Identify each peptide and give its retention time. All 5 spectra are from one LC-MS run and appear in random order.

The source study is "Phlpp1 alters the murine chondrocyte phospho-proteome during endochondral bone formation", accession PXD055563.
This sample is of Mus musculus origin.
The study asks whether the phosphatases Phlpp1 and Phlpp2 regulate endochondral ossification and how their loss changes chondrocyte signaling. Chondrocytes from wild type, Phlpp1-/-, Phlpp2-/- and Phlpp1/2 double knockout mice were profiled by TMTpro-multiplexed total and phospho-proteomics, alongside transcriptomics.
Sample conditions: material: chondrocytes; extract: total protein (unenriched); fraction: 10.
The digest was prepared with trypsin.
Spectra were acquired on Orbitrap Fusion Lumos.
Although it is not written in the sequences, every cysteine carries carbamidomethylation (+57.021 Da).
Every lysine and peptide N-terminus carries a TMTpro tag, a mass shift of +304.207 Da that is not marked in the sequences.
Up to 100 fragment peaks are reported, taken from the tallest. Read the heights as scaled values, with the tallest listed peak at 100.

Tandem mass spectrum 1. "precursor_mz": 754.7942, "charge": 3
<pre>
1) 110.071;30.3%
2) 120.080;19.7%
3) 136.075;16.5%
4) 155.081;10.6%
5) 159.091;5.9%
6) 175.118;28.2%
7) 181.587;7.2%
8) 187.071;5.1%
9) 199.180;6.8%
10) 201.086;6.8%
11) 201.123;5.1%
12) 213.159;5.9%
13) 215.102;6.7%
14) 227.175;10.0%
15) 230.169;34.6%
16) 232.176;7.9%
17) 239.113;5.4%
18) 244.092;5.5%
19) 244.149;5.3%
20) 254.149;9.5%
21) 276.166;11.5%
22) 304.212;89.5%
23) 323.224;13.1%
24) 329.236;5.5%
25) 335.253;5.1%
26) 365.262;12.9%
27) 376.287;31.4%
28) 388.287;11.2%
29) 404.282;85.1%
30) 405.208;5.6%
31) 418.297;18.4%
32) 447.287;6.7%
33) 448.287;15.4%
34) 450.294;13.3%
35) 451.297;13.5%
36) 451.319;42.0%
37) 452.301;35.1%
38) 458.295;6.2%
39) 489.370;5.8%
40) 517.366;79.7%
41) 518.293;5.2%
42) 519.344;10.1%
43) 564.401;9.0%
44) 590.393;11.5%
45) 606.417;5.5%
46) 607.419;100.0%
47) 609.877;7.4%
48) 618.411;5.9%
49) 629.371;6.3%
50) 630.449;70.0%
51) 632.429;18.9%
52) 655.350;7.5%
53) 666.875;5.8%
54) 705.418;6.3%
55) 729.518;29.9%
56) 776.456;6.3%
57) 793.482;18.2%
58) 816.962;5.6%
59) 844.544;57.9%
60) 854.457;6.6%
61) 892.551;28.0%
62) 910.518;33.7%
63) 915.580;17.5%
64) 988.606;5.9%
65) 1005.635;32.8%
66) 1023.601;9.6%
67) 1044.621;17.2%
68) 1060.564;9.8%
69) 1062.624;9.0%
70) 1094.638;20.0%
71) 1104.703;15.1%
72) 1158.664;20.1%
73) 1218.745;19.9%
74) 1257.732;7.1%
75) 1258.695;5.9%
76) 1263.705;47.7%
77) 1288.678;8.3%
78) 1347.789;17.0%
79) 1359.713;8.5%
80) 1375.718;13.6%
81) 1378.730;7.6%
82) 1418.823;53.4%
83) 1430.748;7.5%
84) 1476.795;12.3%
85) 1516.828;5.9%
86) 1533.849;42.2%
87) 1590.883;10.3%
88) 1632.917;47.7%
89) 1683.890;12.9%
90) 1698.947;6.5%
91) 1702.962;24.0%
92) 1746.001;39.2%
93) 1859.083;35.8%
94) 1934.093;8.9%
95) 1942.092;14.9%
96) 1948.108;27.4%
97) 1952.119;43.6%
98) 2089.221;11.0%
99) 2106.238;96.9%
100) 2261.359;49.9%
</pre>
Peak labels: y1 +R = 175.118 | y2 +K = 607.419 | y2^2+ = 304.212 | y4 +AD = 793.482 | y5 +V = 892.551 | y6 +L = 1005.635 | y7 +V = 1104.703 | y8 +N = 1218.745 | y8^2+ = 609.877 | y9 +E = 1347.789 | y10 +A = 1418.823 | y11 +D = 1533.849 | y12 +V = 1632.917 | y12^2+ = 816.962 | y13 +I = 1746.001 | y14 +I = 1859.083 | b1 +V = 404.282 | b2 +I = 517.366 | b3 +I = 630.449 | b4 +V = 729.518 | b5 +D = 844.544 | b6 +A = 915.580 | b7 +E = 1044.621 | b8 +N = 1158.664 | b9 +V = 1257.732 | y2-17 = 590.393 | y3-17 = 705.418 | y4-17 = 776.456 | y6-17 = 988.606 | y11-17 = 1516.828 | a1 = 376.287 | a2 = 489.370 | internal DA = 187.071 | internal II-28 = 199.180 | internal AE = 201.086 | internal IV = 213.159 | internal VD = 215.102 | internal II = 227.175 | internal EN = 244.092
First choice: VIIVDAENVLVADKR
Chance of being right: 0.99
tR = 106.9 min

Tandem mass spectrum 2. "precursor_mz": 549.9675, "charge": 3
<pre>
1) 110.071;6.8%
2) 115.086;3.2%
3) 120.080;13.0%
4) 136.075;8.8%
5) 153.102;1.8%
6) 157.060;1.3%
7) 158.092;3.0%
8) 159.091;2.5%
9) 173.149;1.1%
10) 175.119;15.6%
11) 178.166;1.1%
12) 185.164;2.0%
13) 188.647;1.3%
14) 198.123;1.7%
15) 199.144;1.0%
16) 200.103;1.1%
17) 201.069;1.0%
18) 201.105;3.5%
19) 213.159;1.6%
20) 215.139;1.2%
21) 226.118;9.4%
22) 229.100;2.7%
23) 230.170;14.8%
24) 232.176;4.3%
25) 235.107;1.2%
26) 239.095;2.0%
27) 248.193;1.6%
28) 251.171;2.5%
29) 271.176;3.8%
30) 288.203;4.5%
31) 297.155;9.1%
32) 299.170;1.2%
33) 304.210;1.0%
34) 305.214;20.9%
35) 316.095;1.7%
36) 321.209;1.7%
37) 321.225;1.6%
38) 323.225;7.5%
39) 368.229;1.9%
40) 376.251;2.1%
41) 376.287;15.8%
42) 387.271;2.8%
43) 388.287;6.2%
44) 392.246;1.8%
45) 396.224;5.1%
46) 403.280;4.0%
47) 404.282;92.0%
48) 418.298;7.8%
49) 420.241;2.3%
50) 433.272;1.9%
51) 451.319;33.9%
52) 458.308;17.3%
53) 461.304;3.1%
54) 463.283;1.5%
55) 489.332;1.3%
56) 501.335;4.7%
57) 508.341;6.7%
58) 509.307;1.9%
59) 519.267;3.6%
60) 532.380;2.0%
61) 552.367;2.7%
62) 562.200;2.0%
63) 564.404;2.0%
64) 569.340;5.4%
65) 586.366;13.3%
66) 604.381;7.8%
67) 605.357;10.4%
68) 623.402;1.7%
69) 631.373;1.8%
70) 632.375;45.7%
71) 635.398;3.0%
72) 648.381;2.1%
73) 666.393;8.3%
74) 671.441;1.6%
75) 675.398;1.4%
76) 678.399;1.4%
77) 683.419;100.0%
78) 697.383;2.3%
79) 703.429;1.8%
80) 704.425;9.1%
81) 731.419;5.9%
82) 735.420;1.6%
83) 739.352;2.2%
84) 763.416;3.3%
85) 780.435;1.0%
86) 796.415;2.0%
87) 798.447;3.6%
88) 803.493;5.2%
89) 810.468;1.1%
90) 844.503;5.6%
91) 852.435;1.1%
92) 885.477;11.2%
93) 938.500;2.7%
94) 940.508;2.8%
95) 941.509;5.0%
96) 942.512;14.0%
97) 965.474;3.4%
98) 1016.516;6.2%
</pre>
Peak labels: y1 +R = 175.119 | y2 +L = 288.203 | y3 +V = 387.271 | y4 +A = 458.308 | y5 +Q = 586.366 | y6 +P = 683.419 | y7 +D = 798.447 | y8 +S = 885.477 | y9 +M = 1016.516 | b1 +V = 404.282 | b2 +P = 501.335 | b3 +M = 632.375 | b4 +M = 763.416 | b6 +SD = 965.474 | y1-17 = 158.092 | y2-17 = 271.176 | y5-17 = 569.340 | y6-17 = 666.393 | y7-18 = 780.435 | a1 = 376.287 | a3 = 604.381 | a4 = 735.420 | internal VL-28 = 185.164 | internal PQ-28 = 198.123 | internal QA = 200.103 | internal PM-28 = 201.105 | internal VL = 213.159 | internal PQ = 226.118 | internal PM = 229.100 | internal PQA = 297.155 | internal QAV = 299.170 | internal PQAV = 396.224 | internal PQAVL = 509.307 | internal PMMSD = 562.200 | cleaved tag = 305.214
First choice: VPMMSDPQAVLR
Chance of being right: 0.99
tR = 92.4 min

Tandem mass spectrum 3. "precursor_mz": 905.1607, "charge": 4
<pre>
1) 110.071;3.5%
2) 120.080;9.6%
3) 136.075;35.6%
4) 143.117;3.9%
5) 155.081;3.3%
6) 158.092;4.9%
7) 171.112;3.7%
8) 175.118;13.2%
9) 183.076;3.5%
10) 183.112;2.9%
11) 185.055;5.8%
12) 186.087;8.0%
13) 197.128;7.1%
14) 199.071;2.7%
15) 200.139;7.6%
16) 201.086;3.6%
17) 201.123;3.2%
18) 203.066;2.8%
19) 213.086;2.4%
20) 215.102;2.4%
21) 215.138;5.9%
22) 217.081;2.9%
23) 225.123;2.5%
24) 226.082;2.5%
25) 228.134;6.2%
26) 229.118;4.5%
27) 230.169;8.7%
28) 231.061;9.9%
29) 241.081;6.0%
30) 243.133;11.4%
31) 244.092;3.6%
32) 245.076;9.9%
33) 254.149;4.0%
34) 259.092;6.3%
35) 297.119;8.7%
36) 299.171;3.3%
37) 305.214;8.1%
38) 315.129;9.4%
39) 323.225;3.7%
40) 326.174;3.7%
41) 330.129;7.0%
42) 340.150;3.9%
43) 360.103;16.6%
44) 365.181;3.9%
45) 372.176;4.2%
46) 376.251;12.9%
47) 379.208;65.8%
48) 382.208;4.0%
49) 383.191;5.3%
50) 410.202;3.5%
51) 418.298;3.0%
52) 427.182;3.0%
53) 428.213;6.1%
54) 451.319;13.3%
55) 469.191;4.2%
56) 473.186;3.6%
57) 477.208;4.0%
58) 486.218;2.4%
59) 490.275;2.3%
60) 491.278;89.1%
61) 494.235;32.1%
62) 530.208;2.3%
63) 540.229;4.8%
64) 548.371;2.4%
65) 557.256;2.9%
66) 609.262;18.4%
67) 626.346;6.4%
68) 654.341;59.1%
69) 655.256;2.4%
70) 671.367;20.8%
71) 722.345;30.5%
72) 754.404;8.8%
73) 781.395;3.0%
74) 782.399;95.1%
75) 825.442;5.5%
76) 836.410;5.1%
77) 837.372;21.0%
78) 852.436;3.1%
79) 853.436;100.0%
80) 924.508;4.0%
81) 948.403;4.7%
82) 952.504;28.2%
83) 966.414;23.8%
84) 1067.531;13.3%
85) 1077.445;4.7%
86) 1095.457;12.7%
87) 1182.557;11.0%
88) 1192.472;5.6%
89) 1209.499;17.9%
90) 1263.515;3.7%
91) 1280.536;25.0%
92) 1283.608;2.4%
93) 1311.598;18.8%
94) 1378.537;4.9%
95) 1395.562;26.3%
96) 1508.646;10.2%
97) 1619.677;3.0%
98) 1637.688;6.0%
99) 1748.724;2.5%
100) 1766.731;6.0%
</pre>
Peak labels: y1 +R = 175.118 | y3 +GF = 379.208 | y4 +D = 494.235 | y5 +D = 609.262 | y6 +I = 722.345 | y7 +D = 837.372 | y8 +E = 966.414 | y9 +E = 1095.457 | y10 +N = 1209.499 | y11 +A = 1280.536 | y12 +D = 1395.562 | y13 +I = 1508.646 | y14 +E = 1637.688 | y15 +E = 1766.731 | b1 +A = 376.251 | b2 +D = 491.278 | b3 +Y = 654.341 | b4 +Q = 782.399 | b5 +A = 853.436 | b6 +V = 952.504 | b7 +D = 1067.531 | b8 +D = 1182.557 | b9 +E = 1311.598 | y1-17 = 158.092 | y4-17 = 477.208 | y8-18 = 948.403 | y9-18 = 1077.445 | y10-17 = 1192.472 | y11-17 = 1263.515 | y12-17 = 1378.537 | y14-18 = 1619.677 | y15-18 = 1748.724 | b5-17 = 836.410 | a3 = 626.346 | a4 = 754.404 | a5 = 825.442 | a6 = 924.508 | a9 = 1283.608 | internal AV-28 = 143.117 | internal AV = 171.112 | internal EA-18 = 183.076 | internal AN = 186.087 | internal NI-28 = 200.139 | internal EA = 201.086 | internal ID-28 = 201.123 | internal DD-28 = 203.066 | internal VD = 215.102 | internal EI-28 = 215.138 | internal DE-28 = 217.081 | internal EI-18 = 225.123 | internal NE-18 = 226.082 | internal NI = 228.134 | internal ID = 229.118 | internal DD = 231.061 | internal EE-18 = 241.081 | internal EI = 243.133 | internal NE = 244.092 | internal DE = 245.076 | internal EE = 259.092 | internal EAN-18 = 297.119 | internal QAV = 299.171 | internal EAN = 315.129 | internal VDD = 330.129 | internal DDE = 360.103 | internal EIE = 372.176 | internal IEAN = 428.213 | internal DDEI = 473.186 | internal NIEE = 486.218 | F immonium = 120.080 | Y immonium = 136.075 | cleaved tag = 305.214
First choice: ADYQAVDDEIEANIEEIDANEEDIDDGFR
Chance of being right: 0.99
tR = 120.2 min

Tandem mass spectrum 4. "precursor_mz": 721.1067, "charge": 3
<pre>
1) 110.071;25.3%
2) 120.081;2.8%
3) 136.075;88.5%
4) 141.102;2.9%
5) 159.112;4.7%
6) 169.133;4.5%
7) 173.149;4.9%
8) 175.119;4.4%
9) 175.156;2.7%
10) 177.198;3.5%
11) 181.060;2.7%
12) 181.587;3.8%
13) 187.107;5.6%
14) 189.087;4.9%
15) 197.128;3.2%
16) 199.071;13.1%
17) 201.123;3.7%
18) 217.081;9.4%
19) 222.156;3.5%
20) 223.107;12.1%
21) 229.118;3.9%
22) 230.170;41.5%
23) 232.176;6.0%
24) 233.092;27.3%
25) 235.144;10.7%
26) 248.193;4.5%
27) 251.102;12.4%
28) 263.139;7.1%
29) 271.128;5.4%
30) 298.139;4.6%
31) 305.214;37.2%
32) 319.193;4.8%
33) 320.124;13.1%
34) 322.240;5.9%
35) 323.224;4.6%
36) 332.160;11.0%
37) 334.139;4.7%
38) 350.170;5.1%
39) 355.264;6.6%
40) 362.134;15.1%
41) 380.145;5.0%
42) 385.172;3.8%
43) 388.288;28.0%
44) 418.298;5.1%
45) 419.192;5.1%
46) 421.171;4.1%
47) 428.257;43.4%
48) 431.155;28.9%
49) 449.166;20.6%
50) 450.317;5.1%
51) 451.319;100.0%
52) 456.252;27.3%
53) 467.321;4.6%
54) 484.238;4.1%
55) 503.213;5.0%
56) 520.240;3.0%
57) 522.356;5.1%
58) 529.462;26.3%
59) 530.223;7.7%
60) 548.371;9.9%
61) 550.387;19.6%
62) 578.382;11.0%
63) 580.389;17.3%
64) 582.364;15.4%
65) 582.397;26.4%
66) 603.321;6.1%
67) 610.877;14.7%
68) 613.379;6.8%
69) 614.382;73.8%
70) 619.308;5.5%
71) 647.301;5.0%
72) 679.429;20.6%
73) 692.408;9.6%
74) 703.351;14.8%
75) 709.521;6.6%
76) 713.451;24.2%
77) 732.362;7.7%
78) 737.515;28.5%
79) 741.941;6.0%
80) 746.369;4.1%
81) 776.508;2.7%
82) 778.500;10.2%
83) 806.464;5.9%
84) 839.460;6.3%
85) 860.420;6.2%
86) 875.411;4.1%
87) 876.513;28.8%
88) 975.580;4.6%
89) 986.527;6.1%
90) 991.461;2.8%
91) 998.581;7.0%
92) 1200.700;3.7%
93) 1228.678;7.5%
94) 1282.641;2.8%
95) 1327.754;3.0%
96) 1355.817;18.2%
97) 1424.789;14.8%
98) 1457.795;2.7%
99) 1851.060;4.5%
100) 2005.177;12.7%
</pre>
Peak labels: y1 +K = 451.319 | y2 +V = 550.387 | y3 +E = 679.429 | y4 +V = 778.500 | y6 +GY = 998.581 | y8 +TE = 1228.678 | y10 +PV = 1424.789 | b1 +K = 737.515 | b3^2+ +PV = 467.321 | b5^2+ +TE = 582.364 | b6^2+ +G = 610.877 | b7^2+ +Y = 692.408 | b8^2+ +V = 741.941 | b9^2+ +E = 806.464 | a1 = 709.521 | internal PVTEG = 484.238 | internal PVTEGY = 647.301 | Y immonium = 136.075 | cleaved tag = 305.214
First choice: KPVTEGYVEVK
Chance of being right: 0.99
tR = 68.9 min

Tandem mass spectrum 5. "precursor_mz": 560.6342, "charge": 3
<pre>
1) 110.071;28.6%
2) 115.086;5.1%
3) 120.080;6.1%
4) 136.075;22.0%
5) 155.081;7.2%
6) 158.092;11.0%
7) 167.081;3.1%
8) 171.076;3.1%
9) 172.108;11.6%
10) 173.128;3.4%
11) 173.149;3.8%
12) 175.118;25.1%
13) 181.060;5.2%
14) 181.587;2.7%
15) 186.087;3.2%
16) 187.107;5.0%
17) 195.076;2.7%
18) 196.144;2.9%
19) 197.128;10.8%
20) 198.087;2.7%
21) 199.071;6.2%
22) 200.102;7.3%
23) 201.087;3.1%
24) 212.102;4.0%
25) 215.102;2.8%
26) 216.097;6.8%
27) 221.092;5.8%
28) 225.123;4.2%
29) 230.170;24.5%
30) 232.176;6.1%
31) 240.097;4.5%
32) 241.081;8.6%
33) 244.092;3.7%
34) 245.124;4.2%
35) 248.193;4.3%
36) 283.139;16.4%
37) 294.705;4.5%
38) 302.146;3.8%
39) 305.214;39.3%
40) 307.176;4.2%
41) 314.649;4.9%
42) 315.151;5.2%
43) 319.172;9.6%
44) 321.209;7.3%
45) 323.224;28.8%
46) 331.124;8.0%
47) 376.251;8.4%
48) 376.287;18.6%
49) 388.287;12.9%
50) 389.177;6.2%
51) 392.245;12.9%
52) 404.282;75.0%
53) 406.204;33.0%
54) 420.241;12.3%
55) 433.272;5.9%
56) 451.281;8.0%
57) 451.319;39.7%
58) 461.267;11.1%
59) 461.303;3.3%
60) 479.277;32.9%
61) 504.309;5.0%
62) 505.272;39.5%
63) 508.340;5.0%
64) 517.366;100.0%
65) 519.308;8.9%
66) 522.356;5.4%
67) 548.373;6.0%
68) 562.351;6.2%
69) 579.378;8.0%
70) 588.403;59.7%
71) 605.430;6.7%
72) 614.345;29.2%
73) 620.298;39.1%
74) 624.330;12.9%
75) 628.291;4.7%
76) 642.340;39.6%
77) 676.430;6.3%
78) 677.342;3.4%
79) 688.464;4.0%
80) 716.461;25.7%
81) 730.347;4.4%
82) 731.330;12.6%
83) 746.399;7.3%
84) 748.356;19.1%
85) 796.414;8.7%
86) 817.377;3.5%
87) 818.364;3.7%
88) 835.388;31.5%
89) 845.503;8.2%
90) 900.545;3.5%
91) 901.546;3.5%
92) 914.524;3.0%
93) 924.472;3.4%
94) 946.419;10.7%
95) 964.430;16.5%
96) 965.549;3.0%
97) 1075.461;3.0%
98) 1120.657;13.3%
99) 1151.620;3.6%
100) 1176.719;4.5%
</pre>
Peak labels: y1 +R = 175.118 | y3 +GS = 319.172 | y4 +S = 406.204 | y5 +V = 505.272 | y6 +D = 620.298 | y7 +Q = 748.356 | y8 +S = 835.388 | y9 +E = 964.430 | b1 +V = 404.282 | b2 +L = 517.366 | b3 +A = 588.403 | b4 +Q = 716.461 | b5 +E = 845.503 | y1-17 = 158.092 | y2-17 = 245.124 | y3-17 = 302.146 | y4-17 = 389.177 | y7-18 = 730.347 | y7-17 = 731.330 | y8-18 = 817.377 | y8-17 = 818.364 | y9-18 = 946.419 | y10-17 = 1075.461 | b6-18 = 914.524 | a1 = 376.287 | a4 = 688.464 | internal AQ-28 = 172.108 | internal VS = 187.107 | internal SQ-18 = 198.087 | internal AQ = 200.102 | internal DV = 215.102 | internal SQ = 216.097 | internal QD = 244.092 | internal SQD = 331.124 | cleaved tag = 305.214
First choice: VLAQESQDVSGSR
Chance of being right: 0.99
tR = 55.2 min